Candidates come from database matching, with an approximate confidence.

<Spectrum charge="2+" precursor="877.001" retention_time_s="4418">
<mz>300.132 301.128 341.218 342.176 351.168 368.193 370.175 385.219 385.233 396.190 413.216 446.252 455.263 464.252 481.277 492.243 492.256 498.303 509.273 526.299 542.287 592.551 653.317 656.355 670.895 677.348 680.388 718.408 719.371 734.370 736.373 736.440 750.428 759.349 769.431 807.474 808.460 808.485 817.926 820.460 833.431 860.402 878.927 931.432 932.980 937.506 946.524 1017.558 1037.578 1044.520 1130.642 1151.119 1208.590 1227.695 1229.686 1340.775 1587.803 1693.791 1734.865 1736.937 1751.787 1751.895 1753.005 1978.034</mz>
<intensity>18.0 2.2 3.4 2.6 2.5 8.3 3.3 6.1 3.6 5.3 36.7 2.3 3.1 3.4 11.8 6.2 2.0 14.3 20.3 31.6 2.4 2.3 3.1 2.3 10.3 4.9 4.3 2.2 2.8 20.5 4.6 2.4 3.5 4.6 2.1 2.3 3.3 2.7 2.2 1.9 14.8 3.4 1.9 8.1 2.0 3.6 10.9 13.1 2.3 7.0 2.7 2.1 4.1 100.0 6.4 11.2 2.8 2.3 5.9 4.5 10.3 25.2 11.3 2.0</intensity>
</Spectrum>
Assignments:
- 677.35: y6+
- 734.37: y7+ +G
- 833.43: y8+ +V
- 946.52: y9+ +I
- 1017.56: y10+ +A
- 1130.64: y11+ +L
- 1227.70: y12+ +P
- 1340.78: y13+ +L
- 670.90: y13++
- 300.13: b3+ +ANN
- 413.22: b4+ +L
- 526.30: b5+ +L
- 736.44: b7+ +PL
- 807.47: b8+ +A
- 396.19: b4-NH3+
- 385.22: a4+
- 498.30: a5+
- 341.22: internal NLL
- 342.18: internal NNL
- 455.26: internal NNLL
Call: ANNLLPLAIVGSNETVK (99%)
Modifications: none | Formula: C77H133N21O25 | Monoisotopic mass: 1751.9781 Da | Bond coverage: 9 of 16 | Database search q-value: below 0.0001 | Stretches of unproven order: A1-N3, S12-K17

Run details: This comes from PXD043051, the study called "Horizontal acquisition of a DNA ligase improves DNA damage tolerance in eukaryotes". The biological source of the sample is Adineta vaga. The sample: material: whole animal soluble protein extract. The protease used was trypsin. Acquisition instrument: timsTOF Pro.